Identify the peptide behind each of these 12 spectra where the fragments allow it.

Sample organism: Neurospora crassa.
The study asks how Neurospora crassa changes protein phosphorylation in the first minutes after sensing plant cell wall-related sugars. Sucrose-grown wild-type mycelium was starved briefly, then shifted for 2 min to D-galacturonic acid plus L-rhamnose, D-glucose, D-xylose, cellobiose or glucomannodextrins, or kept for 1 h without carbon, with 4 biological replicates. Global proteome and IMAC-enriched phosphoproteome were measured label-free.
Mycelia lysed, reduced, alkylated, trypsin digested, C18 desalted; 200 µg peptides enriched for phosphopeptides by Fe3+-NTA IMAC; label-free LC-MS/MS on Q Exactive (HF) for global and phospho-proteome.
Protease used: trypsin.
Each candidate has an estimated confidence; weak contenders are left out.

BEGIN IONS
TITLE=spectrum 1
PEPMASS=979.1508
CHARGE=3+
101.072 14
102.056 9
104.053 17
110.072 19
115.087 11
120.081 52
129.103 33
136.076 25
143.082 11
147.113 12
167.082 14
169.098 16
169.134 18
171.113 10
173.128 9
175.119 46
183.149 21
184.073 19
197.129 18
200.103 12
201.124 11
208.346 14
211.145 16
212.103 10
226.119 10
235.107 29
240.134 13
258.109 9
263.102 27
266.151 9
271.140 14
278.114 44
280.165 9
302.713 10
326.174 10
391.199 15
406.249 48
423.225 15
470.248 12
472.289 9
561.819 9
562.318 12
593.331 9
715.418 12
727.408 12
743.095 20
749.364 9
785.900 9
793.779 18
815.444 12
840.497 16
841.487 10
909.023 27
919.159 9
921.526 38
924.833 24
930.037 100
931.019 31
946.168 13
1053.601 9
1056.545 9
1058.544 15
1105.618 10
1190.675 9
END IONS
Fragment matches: y1 +R at 175.119, y7 2+ at 406.249, y10 2+ +PVD at 561.819, y13 2+ +PPL at 715.418, b2 +DF at 263.102, y10-NH3 at 1105.618, a2 at 235.107, int(PLPVDA) at 593.331, imm(M) at 104.053, imm(F) at 120.081, y10 2+ isotope at 562.318
Potential peptides:
* DFMM(ox)S(ph)PTGSVISRPPLPVDANRPVVR with an M+1 precursor | 0.30
* DFM(ox)MS(ph)PTGSVISRPPLPVDANRPVVR with an M+1 precursor | 0.15
* DFMM(ox)SPTGSVIS(ph)RPPLPVDANRPVVR with an M+1 precursor | 0.05
Too few site-determining ions to place the modification firmly.
Observed mass: 2934.431 Da (M+1 peak)

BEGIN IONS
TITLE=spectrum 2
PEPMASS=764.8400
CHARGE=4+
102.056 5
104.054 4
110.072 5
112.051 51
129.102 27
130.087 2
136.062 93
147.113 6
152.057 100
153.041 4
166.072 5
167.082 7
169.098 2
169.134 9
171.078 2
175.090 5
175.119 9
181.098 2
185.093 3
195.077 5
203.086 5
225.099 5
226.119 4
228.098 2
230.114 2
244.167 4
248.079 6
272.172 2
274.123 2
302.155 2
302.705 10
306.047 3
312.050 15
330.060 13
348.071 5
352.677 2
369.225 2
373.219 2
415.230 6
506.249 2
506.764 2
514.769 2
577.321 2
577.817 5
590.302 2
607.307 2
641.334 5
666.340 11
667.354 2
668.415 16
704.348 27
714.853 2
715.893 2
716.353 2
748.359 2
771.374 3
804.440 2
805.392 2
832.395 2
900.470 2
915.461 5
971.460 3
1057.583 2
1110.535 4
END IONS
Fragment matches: none made
Potential peptides: none found
Observed mass: 3055.331 Da

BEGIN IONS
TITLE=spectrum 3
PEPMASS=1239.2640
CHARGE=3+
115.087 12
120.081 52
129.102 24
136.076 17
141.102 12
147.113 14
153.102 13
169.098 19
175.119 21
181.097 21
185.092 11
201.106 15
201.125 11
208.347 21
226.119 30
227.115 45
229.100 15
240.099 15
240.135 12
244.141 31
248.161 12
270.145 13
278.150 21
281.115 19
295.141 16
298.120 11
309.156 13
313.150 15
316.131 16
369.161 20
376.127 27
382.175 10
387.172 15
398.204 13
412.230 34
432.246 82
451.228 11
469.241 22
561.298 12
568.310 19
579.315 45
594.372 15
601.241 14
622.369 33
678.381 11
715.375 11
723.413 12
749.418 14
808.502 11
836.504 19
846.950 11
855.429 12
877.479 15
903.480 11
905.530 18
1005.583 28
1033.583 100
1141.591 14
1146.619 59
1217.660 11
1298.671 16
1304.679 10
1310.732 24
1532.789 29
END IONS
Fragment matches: y1 +K at 147.113, y2 +T at 248.161, y4 +PS at 432.246, y5 +F at 579.315, y6 +V at 678.381, y7 +A at 749.418, y9 +GA at 877.479, y12 +PAT at 1146.619, y13 +A at 1217.660, y14 +S at 1304.679, y16 +PM at 1532.789, b2 +SR at 244.141, b4 +PA at 412.230, b6 +PI at 622.369, b7 +T at 723.413, b8 +I at 836.504, y1-H2O at 129.102, y5-H2O at 561.298, b2-NH3 at 227.115, b9-H3PO4 at 905.530, b10-H3PO4 at 1033.583, a6 at 594.372, a8 at 808.502, int(PA-CO) at 141.102, int(PA) at 169.098, int(PS) at 185.092, int(PM-CO) at 201.106, int(SL) at 201.125, int(QP) at 226.119, int(PM) at 229.100, int(APA) at 240.135, int(PAT) at 270.145, int(PQS-H2O) at 295.141, int(PMS-H2O) at 298.120, int(PQS) at 313.150, int(PMS) at 316.131, int(PPT(ph)) at 376.127, int(PMSA) at 387.172, int(PATGA) at 398.204, int(PATGAA) at 469.241, int(PPT(ph)PQ) at 601.241, imm(F) at 120.081, imm(Y) at 136.076
Potential peptides:
* SRPAPITIS(ph)QPPT(ph)PQSSLYPMSAPATGAAVFPSTK with an M+2 precursor | 0.60
* SRPAPITIS(ph)QPPTPQSS(ph)LYPMSAPATGAAVFPSTK with an M+2 precursor | 0.15
* SRPAPITIS(ph)QPPTPQS(ph)SLYPMSAPATGAAVFPSTK with an M+2 precursor | 0.15
Too few site-determining ions to place the modification firmly.
Observed mass: 3714.770 Da (M+2 peak)

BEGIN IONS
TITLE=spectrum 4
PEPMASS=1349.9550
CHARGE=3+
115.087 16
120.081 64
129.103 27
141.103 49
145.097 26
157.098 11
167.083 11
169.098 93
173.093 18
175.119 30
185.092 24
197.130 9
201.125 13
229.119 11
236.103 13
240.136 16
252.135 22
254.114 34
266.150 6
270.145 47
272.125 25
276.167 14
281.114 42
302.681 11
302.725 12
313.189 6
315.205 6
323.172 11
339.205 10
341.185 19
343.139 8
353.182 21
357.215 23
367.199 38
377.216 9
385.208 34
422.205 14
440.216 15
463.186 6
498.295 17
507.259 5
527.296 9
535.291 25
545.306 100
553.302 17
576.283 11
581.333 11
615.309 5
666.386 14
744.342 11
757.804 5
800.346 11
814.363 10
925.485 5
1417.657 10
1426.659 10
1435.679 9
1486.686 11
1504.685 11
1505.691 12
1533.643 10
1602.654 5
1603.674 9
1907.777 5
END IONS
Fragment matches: y1 +R at 175.119, y2 +T at 276.167, y3 +T at 377.216, y5 +PA at 545.306, y15 at 1533.643, b2 +TA at 173.093, b3 +P at 270.145, b4 +A at 341.185, y5-H2O at 527.296, y15-H3PO4 at 1435.679, y16-H2O at 1602.654, y27-NH3 2+ at 1426.659, y29-NH3 2+ at 1505.691, b3-H2O at 252.135, b4-H2O at 323.172, b6-H2O at 507.259, a2 at 145.097, a4 at 313.189, int(APA) at 240.136, int(PSS-H2O) at 254.114, int(PAP) at 266.150, int(PSS) at 272.125, int(PAPS) at 353.182, int(PSSI) at 385.208, int(PAPSS) at 440.216, int(PYSD) at 463.186, int(PSSII) at 498.295, int(PAPSSI) at 553.302
Potential peptides:
* TAPAPSSIIT(ph)SAPYSDLTETLTKSPTSSSSSSTS(ph)PATTR with an M+2 precursor | 0.10
* TAPAPSS(ph)IITSAPYSDLTETLTKSPTSSSS(ph)SSTSPATTR with an M+2 precursor | 0.10
* TAPAPSSIITSAPYSDLTETLTKS(ph)PTSSSS(ph)SSTSPATTR with an M+2 precursor | 0.05
* TAPAPSSIIT(ph)SAPYSDLTETLTKSPTSSSSSS(ph)TSPATTR with an M+2 precursor | 0.05
Too few site-determining ions to place the modification firmly.
Observed mass: 4046.843 Da (M+2 peak)

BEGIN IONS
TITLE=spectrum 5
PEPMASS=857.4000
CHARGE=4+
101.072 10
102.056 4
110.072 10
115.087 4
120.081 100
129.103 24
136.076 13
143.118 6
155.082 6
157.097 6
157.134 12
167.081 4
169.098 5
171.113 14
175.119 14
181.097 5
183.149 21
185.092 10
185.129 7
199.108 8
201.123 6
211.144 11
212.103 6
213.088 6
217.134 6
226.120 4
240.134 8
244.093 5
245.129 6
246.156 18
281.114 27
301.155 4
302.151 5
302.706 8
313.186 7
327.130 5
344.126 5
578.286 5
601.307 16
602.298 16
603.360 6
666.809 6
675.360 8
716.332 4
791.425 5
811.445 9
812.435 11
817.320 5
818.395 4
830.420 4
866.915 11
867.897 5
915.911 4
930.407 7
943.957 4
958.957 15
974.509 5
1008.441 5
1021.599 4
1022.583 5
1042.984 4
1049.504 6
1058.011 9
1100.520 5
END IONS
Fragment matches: y1 +R at 175.119, y6 2+ at 344.126, y18 2+ at 915.911, b2 +DP at 213.088, b3 +N at 327.130, b7 at 817.320, b8 +L at 930.407, b10 +LG at 1100.520, y14-H3PO4 2+ at 666.809, y15-H3PO4 2+ at 716.332, y17-H3PO4 2+ at 818.395, y18-H3PO4 2+ at 866.915, y20-H3PO4 2+ at 958.957, y22-H3PO4 2+ at 1058.011, a2 at 185.092, int(PGF) at 302.151, imm(F) at 120.081
Potential peptides:
* DPNFPDMLLGLPTPSPGFVGASMGRPSSS(ph)GSNR with an M+1 precursor | 0.20
* DPNFPDMLLGLPTPSPGFVGASMGRPSS(ph)SGSNR with an M+1 precursor | 0.20
* DPNFPDMLLGLPTPSPGFVGASMGRPS(ph)SSGSNR with an M+1 precursor | 0.15
* DPNFPDMLLGLPTPSPGFVGASMGRPSSSGS(ph)NR with an M+1 precursor | 0.15
Too few site-determining ions to place the modification firmly.
Observed mass: 3425.571 Da (M+1 peak)

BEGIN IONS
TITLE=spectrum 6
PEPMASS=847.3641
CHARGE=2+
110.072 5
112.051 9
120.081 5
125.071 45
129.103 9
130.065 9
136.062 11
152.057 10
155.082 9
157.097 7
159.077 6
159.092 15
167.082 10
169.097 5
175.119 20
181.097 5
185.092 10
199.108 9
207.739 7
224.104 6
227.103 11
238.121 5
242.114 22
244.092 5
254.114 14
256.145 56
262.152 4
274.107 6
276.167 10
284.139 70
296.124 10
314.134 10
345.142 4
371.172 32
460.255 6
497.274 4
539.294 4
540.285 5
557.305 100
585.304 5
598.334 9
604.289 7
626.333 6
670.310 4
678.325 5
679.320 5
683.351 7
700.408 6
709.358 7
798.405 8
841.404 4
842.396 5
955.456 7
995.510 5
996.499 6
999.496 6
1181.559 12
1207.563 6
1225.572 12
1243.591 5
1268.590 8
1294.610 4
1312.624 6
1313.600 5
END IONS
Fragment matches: y1 +R at 175.119, y2 +T at 276.167, y4 +PS at 460.255, y5 +P at 557.305, b2 +PW at 284.139, b3 +S at 371.172, y5-H2O at 539.294, y6-H3PO4 at 626.333, y10-H3PO4 at 999.496, y12-H3PO4 at 1225.572, y13-H3PO4 at 1312.624, a2 at 256.145, int(SP-CO) at 157.097, int(SA) at 159.077, int(SP-H2O) at 167.082, int(SP) at 185.092, int(PE-CO) at 199.108, int(PE) at 227.103, int(SPE-H2O) at 296.124, int(SPE) at 314.134, imm(W) at 159.092
Potential peptides:
* PWSPESANTS(ph)PPSTR | 0.80
* PWSPES(ph)ANTSPPSTR | 0.15
Too few site-determining ions to place the modification firmly.
Observed mass: 1692.714 Da

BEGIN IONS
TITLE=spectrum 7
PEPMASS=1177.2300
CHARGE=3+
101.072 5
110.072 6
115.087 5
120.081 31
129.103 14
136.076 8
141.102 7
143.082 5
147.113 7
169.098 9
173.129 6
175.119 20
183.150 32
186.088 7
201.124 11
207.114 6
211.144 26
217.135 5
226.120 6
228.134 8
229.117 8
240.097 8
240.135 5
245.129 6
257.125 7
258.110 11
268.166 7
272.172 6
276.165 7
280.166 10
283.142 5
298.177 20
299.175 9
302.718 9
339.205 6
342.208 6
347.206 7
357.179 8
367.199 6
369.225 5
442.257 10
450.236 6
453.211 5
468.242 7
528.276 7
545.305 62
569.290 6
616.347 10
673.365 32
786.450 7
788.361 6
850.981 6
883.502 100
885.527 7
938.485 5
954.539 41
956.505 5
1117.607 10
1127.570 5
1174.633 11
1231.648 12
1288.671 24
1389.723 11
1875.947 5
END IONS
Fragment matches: y1 +R at 175.119, y2 +T at 276.165, y3 +A at 347.206, y5 +PT at 545.305, y6 +A at 616.347, y7 +G at 673.365, y8 +L at 786.450, y9 +P at 883.502, y9 2+ at 442.257, y10 +A at 954.539, y11 +Y at 1117.607, y12 +G at 1174.633, y13 +G at 1231.648, y14 +G at 1288.671, y15 +T at 1389.723, y5-NH3 at 528.276, b3-H2O at 258.110, b4-H2O at 357.179, int(AA-CO) at 115.087, int(AP-CO) at 141.102, int(AA) at 143.082, int(AP) at 169.098, int(LS-CO) at 173.129, int(PL-CO) at 183.150, int(AN) at 186.088, int(LS) at 201.124, int(PL) at 211.144, int(FP-CO) at 217.135, int(GAP) at 226.120, int(NL) at 228.134, int(FP) at 245.129, int(AAN) at 257.125, int(PLG) at 268.166, int(PLS-H2O) at 280.166, int(PLS) at 298.177, int(ANL) at 299.175, int(APLG) at 339.205, imm(F) at 120.081, imm(Y) at 136.076
Potential peptides:
* STSVNS(ph)TFSFAANLFPLSSTTGGGYAPLGAPTATR with an M+1 precursor | 0.25
* STS(ph)VNSTFSFAANLFPLSSTTGGGYAPLGAPTATR with an M+1 precursor | 0.15
* STSVNST(ph)FSFAANLFPLSSTTGGGYAPLGAPTATR with an M+1 precursor | 0.15
* STSVNSTFS(ph)FAANLFPLSSTTGGGYAPLGAPTATR with an M+1 precursor | 0.10
Too few site-determining ions to place the modification firmly.
Observed mass: 3528.668 Da (M+1 peak)

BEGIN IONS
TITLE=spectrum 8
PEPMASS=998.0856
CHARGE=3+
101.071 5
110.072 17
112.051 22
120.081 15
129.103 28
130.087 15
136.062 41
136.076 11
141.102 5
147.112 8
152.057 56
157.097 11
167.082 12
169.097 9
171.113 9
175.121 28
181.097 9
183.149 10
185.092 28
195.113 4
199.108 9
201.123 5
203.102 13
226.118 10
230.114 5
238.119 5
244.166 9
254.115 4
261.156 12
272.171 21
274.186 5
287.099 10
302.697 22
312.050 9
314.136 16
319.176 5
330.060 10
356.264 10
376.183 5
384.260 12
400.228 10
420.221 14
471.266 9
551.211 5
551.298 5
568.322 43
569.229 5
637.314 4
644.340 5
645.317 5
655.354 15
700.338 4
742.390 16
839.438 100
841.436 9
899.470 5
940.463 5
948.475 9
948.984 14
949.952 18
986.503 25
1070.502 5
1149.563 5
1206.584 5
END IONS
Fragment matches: y1 +R at 175.121, y4 +PAQ at 471.266, y5 +P at 568.322, y6 +S at 655.354, y7 +S at 742.390, y8 +P at 839.438, y8 2+ at 420.221, y9 +F at 986.503, y10 +Y at 1149.563, y11 +G at 1206.584, b2 +TT at 203.102, y5-NH3 at 551.298, y6-H2O 2+ at 319.176, b2-H2O at 185.092, b3-H2O at 314.136, int(PA-CO) at 141.102, int(PA) at 169.097, int(PP) at 195.113, int(QT) at 230.114, imm(Q) at 101.071, imm(H) at 110.072, imm(F) at 120.081, imm(Y) at 136.076
Potential peptides:
* TTENGT(ph)PT(ph)PSAHQTSNGYFPSSPPAQR with an M+2 precursor | 0.20
* TTENGT(ph)PTPSAHQTS(ph)NGYFPSSPPAQR with an M+2 precursor | 0.10
* TTENGT(ph)PTPSAHQT(ph)SNGYFPSSPPAQR with an M+2 precursor | 0.10
* TTENGTPT(ph)PSAHQTS(ph)NGYFPSSPPAQR with an M+2 precursor | 0.10
Too few site-determining ions to place the modification firmly.
Observed mass: 2991.235 Da (M+2 peak)

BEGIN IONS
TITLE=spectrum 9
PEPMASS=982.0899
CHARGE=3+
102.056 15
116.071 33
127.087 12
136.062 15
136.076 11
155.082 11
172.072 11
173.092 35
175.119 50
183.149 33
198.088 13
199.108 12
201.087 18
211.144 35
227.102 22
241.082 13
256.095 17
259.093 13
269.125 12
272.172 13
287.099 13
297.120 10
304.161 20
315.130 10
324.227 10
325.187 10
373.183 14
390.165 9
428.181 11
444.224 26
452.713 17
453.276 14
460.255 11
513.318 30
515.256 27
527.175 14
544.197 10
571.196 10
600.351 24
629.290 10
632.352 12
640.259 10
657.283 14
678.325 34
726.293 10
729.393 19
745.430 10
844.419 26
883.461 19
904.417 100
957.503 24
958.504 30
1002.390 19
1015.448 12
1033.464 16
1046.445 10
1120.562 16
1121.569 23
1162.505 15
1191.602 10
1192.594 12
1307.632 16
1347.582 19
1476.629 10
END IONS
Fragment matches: y1 +R at 175.119, y2 +E at 304.161, y8 at 1002.390, b2 +NG at 172.072, b3 +D at 287.099, b6 +EAG at 544.197, b7 +I at 657.283, b11 at 1046.445, y3-H3PO4 at 373.183, y4-H3PO4 at 444.224, y5-H3PO4 at 515.256, y6-H3PO4 at 678.325, y8-H3PO4 at 904.417, y8-H3PO4 2+ at 452.713, y9-H3PO4 at 1033.464, y10-H3PO4 at 1162.505, y13-H3PO4 at 1347.582, y14-H3PO4 at 1476.629, b6-NH3 at 527.175, b7-NH3 at 640.259, a7 at 629.290, int(EGGA) at 315.130, int(PLI) at 324.227, int(PEY) at 390.165, imm(E) at 102.056, imm(Y) at 136.076
Potential peptides:
* NGDEAGISSSQPLIEGGAEEPEYAAS(ph)ER with an M+1 precursor | 0.99
Elemental formula: C118H184N33O53P; Share of listed intensity explained: 44%; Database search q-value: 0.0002; Observed mass: 2943.248 Da (M+1 peak); Residues the ladder does not order: N1-G2, E4-G6, S8-Q11, P12-E20, P21-S26

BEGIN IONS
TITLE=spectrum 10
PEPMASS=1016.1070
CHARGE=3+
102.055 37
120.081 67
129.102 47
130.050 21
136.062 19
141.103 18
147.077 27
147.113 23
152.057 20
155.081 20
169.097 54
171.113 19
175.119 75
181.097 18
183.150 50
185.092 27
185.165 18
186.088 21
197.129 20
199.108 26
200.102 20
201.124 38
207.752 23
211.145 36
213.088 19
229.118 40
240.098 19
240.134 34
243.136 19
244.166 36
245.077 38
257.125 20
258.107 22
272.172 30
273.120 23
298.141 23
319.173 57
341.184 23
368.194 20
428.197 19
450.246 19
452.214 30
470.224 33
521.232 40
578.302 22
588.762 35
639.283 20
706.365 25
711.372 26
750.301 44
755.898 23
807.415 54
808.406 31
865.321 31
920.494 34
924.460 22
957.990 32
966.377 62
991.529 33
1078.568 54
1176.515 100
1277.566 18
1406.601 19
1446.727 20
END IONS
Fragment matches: y1 +R at 175.119, y3 +SG at 319.173, y5 +SD at 521.232, y7 +ND at 750.301, y8 +D at 865.321, y9 +T at 966.377, y11 +PL at 1176.515, y11 2+ at 588.762, y12 +T at 1277.566, y12 2+ at 639.283, y13 +E at 1406.601, b8-H3PO4 at 711.372, a2 at 147.077, imm(E) at 102.055
Potential peptides:
* SSGSIS(ph)PISESADELVETPLTDNDSDSGR with an M+1 precursor | 0.55
* SSGS(ph)ISPISESADELVETPLTDNDSDSGR with an M+1 precursor | 0.15
* S(ph)SGSISPISESADELVETPLTDNDSDSGR with an M+1 precursor | 0.10
* SS(ph)GSISPISESADELVETPLTDNDSDSGR with an M+1 precursor | 0.10
Too few site-determining ions to place the modification firmly.
Observed mass: 3045.299 Da (M+1 peak)

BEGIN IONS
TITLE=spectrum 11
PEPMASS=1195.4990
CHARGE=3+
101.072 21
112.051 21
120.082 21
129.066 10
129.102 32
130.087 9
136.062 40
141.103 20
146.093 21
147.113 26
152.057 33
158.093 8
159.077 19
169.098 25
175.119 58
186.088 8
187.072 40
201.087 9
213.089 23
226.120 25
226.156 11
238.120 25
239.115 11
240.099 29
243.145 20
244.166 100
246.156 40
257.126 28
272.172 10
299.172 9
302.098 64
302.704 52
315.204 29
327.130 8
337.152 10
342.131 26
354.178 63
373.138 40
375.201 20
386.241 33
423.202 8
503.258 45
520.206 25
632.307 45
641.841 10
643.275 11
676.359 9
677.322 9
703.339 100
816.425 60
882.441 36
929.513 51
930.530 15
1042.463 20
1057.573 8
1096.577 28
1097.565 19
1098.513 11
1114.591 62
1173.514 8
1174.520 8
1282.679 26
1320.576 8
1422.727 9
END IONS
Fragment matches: y1 +R at 175.119, y2 +A at 246.156, y3 +E at 375.201, y4 +Q at 503.258, y5 +E at 632.307, y6 +A at 703.339, y7 +L at 816.425, y8 +L at 929.513, y9 +Q at 1057.573, y10 +G at 1114.591, y12 +PA at 1282.679, y12 2+ at 641.841, b2 +QQ at 257.126, b3 +P at 354.178, y1-NH3 at 158.093, y10-H2O at 1096.577, y10-NH3 at 1097.565, y13-H3PO4 2+ at 676.359, y14-H3PO4 at 1422.727, y17-H3PO4 2+ at 882.441, b2-H2O at 239.115, b2-NH3 at 240.099, b3-NH3 at 337.152, a1 at 101.072, int(AG) at 129.066, int(PA-CO) at 141.103, int(DA-CO) at 159.077, int(PA) at 169.098, int(GQ) at 186.088, int(DA) at 187.072, int(EA) at 201.087, int(PD) at 213.089, int(QP) at 226.120, int(GQL) at 299.172, int(EPD) at 342.131
Potential peptides:
* QQPAGQS(ph)SDAQEAQSEPDEAS(ph)PAGQLLAEQEAR with an M+1 precursor | 0.45
* QQPAGQSS(ph)DAQEAQSEPDEAS(ph)PAGQLLAEQEAR with an M+1 precursor | 0.35
* QQPAGQSSDAQEAQS(ph)EPDEAS(ph)PAGQLLAEQEAR with an M+1 precursor | 0.15
Too few site-determining ions to place the modification firmly.
Observed mass: 3583.475 Da (M+1 peak)

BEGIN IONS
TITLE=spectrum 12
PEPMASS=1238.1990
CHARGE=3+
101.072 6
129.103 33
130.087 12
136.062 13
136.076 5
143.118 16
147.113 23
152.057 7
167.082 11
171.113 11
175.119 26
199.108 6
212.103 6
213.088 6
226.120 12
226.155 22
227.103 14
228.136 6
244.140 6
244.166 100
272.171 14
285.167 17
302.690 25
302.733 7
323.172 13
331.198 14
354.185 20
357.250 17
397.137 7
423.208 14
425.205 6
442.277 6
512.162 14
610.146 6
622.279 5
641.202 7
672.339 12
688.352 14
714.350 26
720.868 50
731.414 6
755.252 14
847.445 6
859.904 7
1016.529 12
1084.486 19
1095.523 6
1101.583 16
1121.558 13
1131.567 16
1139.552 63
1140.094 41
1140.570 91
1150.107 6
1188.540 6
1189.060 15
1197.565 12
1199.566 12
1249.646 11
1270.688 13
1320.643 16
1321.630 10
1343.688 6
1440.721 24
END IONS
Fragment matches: y1 +K at 147.113, y2 +P at 244.166, y3 +L at 357.250, y6 +SED at 688.352, y9 +SQL at 1016.529, y12 2+ +PTE at 672.339, y13 +P at 1440.721, y13 2+ at 720.868, b2 +GI at 171.113, b3 +G at 228.136, b8 at 714.350, y1-H2O at 129.103, y1-NH3 at 130.087, y2-H2O at 226.155, a2 at 143.118, int(PGA) at 226.120, int(PPTE) at 425.205, imm(Q) at 101.072
Potential peptides:
* GIGAGDSRPGAS(ph)LGAAPDS(ph)DDENPPTESQLSEDLPK with an M+2 precursor | 0.75
* GIGAGDS(ph)RPGASLGAAPDS(ph)DDENPPTESQLSEDLPK with an M+2 precursor | 0.10
Too few site-determining ions to place the modification firmly.
Observed mass: 3711.575 Da (M+2 peak)